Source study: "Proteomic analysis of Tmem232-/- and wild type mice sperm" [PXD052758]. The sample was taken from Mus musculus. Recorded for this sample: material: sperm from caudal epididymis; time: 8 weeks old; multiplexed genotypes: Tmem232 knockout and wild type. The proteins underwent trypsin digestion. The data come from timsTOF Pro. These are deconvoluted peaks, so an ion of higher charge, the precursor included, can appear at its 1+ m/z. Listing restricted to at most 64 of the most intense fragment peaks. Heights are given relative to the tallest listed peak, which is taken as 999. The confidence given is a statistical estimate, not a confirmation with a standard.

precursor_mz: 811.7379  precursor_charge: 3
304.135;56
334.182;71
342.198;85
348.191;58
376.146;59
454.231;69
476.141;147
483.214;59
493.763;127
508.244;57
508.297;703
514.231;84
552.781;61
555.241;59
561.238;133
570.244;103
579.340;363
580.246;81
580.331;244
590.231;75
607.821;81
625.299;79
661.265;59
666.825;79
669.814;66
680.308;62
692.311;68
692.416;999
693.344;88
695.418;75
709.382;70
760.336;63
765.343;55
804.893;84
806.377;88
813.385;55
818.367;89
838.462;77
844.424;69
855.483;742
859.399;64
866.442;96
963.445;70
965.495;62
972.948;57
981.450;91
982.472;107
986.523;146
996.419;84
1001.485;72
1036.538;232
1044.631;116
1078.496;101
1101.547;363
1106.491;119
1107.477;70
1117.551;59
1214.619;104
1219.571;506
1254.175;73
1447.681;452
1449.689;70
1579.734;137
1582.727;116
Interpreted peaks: {"348.191": "internal-YLA", "493.763": "y8++", "508.297": "y4", "579.340": "y5", "607.821": "y10++", "666.825": "b11++", "692.416": "y6", "838.462": "y7-NH3", "855.483": "y7", "963.445": "b16++", "986.523": "y8", "1101.547": "y9", "1106.491": "b9", "1214.619": "y10", "1219.571": "b10", "1447.681": "b12"}
Shortlist: {"MLDEM[Oxidation]KDNLLLDMYLAPHVR": "45%", "M[Oxidation]LDEMKDNLLLDMYLAPHVR": "45%"}
The doubt is over which residue is modified.
Taxon: Mus musculus
Observed mass: 2432.192 Da